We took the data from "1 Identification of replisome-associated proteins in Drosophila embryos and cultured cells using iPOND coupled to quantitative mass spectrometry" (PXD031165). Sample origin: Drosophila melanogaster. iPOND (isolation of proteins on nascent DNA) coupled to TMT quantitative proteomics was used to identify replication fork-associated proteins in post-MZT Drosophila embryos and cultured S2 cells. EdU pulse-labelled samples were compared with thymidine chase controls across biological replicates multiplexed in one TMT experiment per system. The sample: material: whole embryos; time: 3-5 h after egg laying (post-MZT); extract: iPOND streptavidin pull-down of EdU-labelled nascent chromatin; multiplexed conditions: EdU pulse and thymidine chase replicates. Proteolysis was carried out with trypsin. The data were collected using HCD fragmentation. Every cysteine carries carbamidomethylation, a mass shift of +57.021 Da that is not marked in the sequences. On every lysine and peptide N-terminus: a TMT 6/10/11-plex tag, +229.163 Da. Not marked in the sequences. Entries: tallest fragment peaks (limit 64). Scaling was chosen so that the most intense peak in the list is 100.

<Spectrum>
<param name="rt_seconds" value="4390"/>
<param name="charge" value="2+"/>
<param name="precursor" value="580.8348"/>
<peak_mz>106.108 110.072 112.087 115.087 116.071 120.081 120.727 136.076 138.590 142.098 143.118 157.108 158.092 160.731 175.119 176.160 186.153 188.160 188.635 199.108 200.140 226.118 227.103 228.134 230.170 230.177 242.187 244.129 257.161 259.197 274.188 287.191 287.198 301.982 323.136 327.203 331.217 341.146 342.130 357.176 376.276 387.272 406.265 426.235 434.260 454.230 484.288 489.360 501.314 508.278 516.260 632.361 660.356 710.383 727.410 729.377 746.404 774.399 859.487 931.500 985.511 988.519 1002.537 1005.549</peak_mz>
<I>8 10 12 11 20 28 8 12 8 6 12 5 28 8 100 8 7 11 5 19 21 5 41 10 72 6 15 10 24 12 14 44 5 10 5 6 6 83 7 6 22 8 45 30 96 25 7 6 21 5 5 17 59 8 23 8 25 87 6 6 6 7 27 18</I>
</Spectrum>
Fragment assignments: 175.119 is y1, 434.260 is b2, 774.399 is b5, 341.146 is int(PEN), 230.170 is tag ion, 660.356 is b4, 406.265 is a2, 287.191 is b1, 227.103 is int(PE), 120.081 is imm F, 158.092 is y1-17, 454.230 is int(PENI), 746.404 is a5, 257.161 is y2-17, 727.410 is y6, 200.140 is int(NI-28), 501.314 is y4, 199.108 is int(PE-28), 632.361 is a4, 274.188 is y2, 112.087 is imm R-17, 259.197 is a1, 228.134 is int(NI), 387.272 is y3, 710.383 is y6-17, 484.288 is y4-17, 327.203 is int(NIV), 357.176 is int(ENI), 157.108 is y1-18, 323.136 is int(PEN-18)
Candidate sequences:
1) GFPENIVR, 99%
PTMs: only the fixed ones | Monoisotopic mass: 1159.6552 Da | Intensity explained: 73% | Cleavages seen: 6 of 7 | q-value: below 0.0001 | Species: Drosophila melanogaster | Residues whose order the peaks leave open: P3-E4